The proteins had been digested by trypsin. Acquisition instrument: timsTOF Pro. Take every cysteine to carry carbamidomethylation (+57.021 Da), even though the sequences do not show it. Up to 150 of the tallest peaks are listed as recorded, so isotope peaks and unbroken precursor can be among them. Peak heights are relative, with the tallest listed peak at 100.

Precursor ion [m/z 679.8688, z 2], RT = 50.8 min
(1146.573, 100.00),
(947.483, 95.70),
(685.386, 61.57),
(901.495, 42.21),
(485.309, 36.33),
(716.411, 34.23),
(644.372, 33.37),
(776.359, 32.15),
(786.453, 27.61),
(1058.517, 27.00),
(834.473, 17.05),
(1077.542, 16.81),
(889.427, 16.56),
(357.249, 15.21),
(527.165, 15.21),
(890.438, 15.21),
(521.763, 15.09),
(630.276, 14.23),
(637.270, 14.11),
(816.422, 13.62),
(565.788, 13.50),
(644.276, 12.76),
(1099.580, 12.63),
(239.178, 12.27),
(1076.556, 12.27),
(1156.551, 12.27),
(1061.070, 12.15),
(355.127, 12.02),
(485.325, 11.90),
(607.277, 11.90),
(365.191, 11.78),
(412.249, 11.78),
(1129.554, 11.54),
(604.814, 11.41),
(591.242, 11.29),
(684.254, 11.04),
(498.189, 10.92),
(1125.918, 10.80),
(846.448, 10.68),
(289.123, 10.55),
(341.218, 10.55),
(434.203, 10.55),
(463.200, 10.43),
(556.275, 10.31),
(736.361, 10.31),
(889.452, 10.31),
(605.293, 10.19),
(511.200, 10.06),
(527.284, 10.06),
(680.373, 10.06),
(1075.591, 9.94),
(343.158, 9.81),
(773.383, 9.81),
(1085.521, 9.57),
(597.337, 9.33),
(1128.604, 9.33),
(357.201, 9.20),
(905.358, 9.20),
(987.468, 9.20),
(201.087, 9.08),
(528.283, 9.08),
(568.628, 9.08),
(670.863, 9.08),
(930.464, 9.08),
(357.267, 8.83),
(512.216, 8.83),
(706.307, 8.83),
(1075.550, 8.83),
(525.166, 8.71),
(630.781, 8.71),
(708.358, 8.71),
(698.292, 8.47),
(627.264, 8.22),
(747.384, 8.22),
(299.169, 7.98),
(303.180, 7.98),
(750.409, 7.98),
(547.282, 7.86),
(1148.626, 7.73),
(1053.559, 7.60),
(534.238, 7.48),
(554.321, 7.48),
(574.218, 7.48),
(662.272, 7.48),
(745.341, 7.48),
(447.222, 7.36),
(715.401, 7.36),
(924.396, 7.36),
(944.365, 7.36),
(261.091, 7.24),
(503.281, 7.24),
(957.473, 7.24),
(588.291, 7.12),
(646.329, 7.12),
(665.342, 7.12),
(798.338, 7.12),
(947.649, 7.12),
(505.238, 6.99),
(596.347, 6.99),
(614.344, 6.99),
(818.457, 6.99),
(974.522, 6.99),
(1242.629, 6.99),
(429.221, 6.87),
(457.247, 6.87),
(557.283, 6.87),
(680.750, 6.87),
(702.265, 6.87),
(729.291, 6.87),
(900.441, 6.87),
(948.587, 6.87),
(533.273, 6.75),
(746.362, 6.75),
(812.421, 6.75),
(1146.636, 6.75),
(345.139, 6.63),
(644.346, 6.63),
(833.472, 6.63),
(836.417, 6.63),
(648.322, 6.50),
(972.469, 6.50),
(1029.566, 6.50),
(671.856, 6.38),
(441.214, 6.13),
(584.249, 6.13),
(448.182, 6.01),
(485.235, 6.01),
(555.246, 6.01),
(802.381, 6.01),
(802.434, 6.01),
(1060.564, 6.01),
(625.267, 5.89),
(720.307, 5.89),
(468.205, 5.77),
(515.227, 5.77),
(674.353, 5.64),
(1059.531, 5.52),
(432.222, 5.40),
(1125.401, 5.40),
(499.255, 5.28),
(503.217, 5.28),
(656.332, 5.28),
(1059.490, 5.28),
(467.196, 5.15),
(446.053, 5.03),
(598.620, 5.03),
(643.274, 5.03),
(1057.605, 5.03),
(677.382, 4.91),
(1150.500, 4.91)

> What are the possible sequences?
VLAQDFAEQPIK
Est. probability: 99%
Also possible: nothing close

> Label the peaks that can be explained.
357.249 [y3], 485.309 [y4], 614.344 [y5], 685.386 [y6], 947.483 [y8], 1075.550 [y9], 1146.573 [y10], 412.249 [b4], 527.284 [b5], 674.353 [b6], 596.347 [y5-18], 930.464 [y8-17], 1058.517 [y9-17], 1129.554 [y10-17], 1242.629 [y11-17], 656.332 [b6-18], 670.863 [precursor-18^2]
Looks chimeric with: GATDINAAVLEGAR [z=2] - 345.139 [b4], 432.222 [y4], 644.372 [y6], 1128.604 [y11]